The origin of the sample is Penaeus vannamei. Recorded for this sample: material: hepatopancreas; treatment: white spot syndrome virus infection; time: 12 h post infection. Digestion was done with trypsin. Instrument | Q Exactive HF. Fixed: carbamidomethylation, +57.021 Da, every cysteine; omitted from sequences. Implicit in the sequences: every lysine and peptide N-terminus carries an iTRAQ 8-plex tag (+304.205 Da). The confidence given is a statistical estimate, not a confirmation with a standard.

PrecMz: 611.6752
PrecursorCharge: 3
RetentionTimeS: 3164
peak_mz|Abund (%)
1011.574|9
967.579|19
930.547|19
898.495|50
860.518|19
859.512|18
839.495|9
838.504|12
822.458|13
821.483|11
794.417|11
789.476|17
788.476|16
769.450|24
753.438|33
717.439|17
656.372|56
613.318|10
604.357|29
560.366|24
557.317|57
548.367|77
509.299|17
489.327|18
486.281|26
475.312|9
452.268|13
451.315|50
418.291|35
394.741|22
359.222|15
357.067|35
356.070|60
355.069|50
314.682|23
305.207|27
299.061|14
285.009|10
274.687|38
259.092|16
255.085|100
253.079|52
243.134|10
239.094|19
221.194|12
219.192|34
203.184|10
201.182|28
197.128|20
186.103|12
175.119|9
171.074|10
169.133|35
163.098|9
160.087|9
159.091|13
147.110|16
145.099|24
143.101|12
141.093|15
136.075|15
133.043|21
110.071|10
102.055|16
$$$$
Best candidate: FGFLELCNPK, probability 99%
PTMs: only the fixed ones | Theoretical neutral mass: 1832.0116 Da | Precursor error: -4.3 ppm | Share of listed intensity explained: 23% | Backbone bonds with an ion: 7 of 9 | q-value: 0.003 | Protein: 15-oxoprostaglandin 13-reductase (C7M84_010563, A0A3R7QLD0) | Measured neutral mass: 1832.004 Da | Order taken from the database: F1-G2, C7-N8
Matched peaks: 102.055 (imm(E)); 133.043 (imm(C(cam))); 274.687 (y2^2); 451.315 (y1); 509.299 (b2); 548.367 (y2); 656.372 (b3); 769.450 (b4); 898.495 (b5); 1011.574 (b6)